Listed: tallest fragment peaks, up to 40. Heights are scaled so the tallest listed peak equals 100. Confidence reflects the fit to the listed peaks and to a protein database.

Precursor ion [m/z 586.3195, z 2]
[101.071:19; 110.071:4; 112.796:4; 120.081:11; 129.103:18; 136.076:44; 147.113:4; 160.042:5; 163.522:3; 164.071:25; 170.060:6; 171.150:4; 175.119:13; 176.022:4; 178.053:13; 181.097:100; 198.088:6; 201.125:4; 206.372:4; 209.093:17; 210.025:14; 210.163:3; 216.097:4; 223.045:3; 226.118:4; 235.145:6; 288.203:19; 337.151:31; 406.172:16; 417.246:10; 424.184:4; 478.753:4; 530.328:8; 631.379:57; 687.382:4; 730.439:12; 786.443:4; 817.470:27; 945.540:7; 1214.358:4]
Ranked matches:
  EPQSVTLELR, probability 99%
Modifications: none; Chemical formula: C50H86N14O18; Error: -0.0 ppm; Matched intensity: 41%; Backbone bonds with an ion: 8 of 9; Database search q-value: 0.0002; Neutral mass: 1170.624 Da
Peak assignments:
101.071 → imm. Q
175.119 → y1
209.093 → b2-H2O
288.203 → y2
337.151 → b3-H2O
417.246 → y3
424.184 → b4-H2O
530.328 → y4
631.379 → y5
730.439 → y6
817.470 → y7
945.540 → y8

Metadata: Enzyme used for proteolysis: trypsin. Which instrument? Orbitrap Fusion. Multiply charged fragments may be listed at their singly charged m/z, since the data were charge-deconvoluted.